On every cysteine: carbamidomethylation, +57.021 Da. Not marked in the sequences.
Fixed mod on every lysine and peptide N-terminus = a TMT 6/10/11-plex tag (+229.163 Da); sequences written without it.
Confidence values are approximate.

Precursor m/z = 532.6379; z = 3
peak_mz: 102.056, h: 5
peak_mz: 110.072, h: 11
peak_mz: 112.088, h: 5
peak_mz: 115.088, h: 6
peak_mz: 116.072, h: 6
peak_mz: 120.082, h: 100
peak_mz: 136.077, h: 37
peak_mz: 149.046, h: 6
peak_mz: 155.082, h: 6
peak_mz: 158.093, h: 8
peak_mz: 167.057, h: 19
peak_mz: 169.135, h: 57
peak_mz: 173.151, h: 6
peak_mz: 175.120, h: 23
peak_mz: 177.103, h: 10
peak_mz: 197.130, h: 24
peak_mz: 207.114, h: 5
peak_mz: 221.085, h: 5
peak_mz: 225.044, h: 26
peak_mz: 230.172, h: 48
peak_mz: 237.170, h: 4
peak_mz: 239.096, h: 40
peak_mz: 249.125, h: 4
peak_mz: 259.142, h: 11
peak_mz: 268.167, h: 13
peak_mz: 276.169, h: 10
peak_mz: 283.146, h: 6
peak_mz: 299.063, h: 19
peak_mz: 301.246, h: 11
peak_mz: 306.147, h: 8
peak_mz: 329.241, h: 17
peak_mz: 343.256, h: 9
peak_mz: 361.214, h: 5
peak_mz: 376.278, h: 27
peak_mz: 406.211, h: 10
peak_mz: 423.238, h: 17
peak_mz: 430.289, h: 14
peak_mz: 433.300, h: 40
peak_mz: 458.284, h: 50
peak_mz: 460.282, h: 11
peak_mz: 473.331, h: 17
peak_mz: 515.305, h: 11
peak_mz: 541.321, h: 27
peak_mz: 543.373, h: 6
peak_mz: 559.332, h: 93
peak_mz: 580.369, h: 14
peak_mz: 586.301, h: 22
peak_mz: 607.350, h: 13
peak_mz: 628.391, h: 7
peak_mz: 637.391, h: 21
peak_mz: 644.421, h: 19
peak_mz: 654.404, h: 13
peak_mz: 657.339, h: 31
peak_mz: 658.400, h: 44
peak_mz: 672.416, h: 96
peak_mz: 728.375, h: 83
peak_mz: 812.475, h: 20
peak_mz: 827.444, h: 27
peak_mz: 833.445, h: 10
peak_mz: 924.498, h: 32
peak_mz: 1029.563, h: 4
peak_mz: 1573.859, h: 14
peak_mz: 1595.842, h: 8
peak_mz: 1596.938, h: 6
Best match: VETLPVAAYFTR
Confidence in the match: 0.99
Modified residues: only the fixed ones
Elemental formula: C72[13C]4H119N16[15N]O20
Monoisotopic mass: 1594.8922 Da
Mass error: -0.2 ppm
Protein match: ABC transporter substrate-binding protein (H16_A2642, Q0K8E7)
Order not shown by the fragments: none
Ions assigned: y1 +R at 175.12, y2 +T at 276.17, y3 +F at 423.24, y4 +Y at 586.30, y5 +A at 657.34, y6 +A at 728.38, y7 +V at 827.44, y8 +P at 924.50, b1 +V at 329.24, b2 +E at 458.28, b3 +T at 559.33, b4 +L at 672.42, y1-17 at 158.09, y2-17 at 259.14, y3-17 at 406.21, b3-18 at 541.32, b4-18 at 654.40, a1 at 301.25, a2 at 430.29, a4 at 644.42, internal PV-28 at 169.14, internal PV at 197.13, internal FT at 249.13, internal PVA at 268.17, internal AAY at 306.15, imm. E at 102.06, imm. R-17 at 112.09, imm. F at 120.08, imm. Y at 136.08, intact tag at 230.17

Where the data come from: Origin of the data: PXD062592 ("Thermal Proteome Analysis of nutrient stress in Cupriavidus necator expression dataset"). The biological source of the sample is Cupriavidus necator H16. Sample conditions: strain: H16; material: cells. Protein digestion was performed with trypsin. What were the spectra measured on? Q Exactive. Multiply charged fragments may be listed at their singly charged m/z, since the data were charge-deconvoluted.